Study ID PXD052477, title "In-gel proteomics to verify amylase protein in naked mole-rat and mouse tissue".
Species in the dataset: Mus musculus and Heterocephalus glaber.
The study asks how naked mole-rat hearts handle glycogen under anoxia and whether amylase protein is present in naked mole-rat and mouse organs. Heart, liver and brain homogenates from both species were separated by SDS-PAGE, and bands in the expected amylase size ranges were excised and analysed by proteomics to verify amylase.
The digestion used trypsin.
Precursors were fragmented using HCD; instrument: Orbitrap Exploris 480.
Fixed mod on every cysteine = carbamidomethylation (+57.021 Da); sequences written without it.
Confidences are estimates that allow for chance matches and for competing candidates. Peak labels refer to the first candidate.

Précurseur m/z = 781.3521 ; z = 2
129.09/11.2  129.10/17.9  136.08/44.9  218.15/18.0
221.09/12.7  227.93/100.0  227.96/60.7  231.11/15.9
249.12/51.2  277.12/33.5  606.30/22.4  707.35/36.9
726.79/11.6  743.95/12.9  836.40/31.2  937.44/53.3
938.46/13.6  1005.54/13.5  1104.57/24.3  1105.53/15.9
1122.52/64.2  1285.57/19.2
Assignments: y5 (606.30), y6 +T (707.35), y7 +E (836.40), y8 +T (937.44), y10 +GQ (1122.52), y11 +Y (1285.57), b2 +EF (277.12), a2 (249.12), int YG (221.09), Y immonium (136.08)
Best match: EFYGQTETGLTCR (99%)
Molecular formula: C66H100N18O24S
Calculated monoisotopic mass: 1560.6879 Da
Precursor mass error: +1.1 ppm
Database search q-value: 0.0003
Protein: medium-chain acyl-CoA ligase (ACSM2A, A0A0P6J0N2)
Position in protein: 360-372
Precursor neutral mass: 1560.690 Da
Stretches of unproven order: E1-F2, G4-Q5, G9-R13